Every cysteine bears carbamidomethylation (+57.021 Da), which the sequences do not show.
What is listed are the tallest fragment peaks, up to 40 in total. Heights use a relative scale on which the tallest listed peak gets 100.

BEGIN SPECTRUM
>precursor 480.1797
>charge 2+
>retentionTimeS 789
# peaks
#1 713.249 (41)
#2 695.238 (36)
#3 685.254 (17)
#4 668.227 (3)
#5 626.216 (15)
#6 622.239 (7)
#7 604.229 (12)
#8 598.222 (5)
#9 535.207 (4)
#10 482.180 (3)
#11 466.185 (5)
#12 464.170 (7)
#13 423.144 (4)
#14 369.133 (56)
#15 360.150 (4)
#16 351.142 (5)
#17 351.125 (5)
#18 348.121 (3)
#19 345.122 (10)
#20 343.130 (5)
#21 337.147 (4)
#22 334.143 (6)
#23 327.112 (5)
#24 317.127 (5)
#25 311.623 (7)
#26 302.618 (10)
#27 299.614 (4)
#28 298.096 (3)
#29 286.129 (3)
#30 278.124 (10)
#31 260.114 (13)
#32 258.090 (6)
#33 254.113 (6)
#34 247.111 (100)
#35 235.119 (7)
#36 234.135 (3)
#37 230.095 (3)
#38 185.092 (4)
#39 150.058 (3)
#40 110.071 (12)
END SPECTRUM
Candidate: ACHPCSPM [firm]
Mass error: -1.1 ppm; Taxon: Homo sapiens; Termini: one end was not made by the enzyme; Residues whose order the peaks leave open: A1-H3
Labelled peaks:
y1	150.058
y2	247.111
y3	334.143
b3	369.133
b4	466.185
b5	626.216
b6	713.249
b3-H2O	351.125
b6-H2O	695.238
b6-H2O²⁺	348.121
a5	598.222
a6	685.254
int(SP)	185.092
int(PC-CO)	230.095
int(HP)	235.119
int(PC)	258.090
int(CH)	298.096
int(PCS-H2O)	327.112
int(PCS)	345.122
int(HPCS)	482.180
immonium H	110.071

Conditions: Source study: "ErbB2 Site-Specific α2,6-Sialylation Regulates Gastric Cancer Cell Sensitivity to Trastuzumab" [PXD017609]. Organism of origin: Homo sapiens. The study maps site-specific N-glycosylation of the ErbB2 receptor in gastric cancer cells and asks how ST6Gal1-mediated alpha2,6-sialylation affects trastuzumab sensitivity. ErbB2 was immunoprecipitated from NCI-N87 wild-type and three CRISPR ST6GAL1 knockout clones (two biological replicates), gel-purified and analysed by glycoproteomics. Sample details: material: ErbB2 immunoprecipitate, gel band. The protease here was trypsin. Data were collected with HCD fragmentation on Orbitrap Fusion.